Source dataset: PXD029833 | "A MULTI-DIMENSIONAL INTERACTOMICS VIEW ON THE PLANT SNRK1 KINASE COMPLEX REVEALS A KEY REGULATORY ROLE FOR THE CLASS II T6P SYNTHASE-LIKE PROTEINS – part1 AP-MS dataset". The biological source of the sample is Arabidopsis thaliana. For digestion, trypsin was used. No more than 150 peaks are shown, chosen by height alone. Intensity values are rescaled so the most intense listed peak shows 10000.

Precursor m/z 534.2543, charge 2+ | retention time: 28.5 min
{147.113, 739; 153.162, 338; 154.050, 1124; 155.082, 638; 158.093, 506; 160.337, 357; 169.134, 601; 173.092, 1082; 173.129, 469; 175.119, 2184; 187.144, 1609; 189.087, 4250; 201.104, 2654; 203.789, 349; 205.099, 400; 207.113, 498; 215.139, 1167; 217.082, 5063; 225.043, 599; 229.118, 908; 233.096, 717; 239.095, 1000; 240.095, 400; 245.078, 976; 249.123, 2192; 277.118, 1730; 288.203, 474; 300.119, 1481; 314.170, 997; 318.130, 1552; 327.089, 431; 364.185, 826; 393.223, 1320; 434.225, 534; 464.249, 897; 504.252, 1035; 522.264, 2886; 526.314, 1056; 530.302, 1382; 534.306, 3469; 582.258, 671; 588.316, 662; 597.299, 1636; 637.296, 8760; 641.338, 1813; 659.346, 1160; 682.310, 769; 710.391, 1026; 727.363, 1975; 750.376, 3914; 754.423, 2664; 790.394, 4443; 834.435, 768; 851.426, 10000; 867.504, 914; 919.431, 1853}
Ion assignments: y1-NH3 at 158.09 | y1 at 175.12 | int(TL-CO) at 187.14 | a2 at 189.09 | int(TL) at 215.14 | b2 at 217.08 | int(LD) at 229.12 | int(DE) at 245.08 | b3-H2O at 300.12 | b3 at 318.13 | y3 at 393.22 | y4-H2O at 504.25 | y4 at 522.26 | y5 at 637.30 | y6 at 750.38 | y7 at 851.43
Call: SETLDEAFR
Probability: 99%
Runners-up: -
Modifications: none | Molecular formula: C45H70N12O18 | Bond coverage: 6 of 8 | Order taken from the database: S1-E2, A7-F8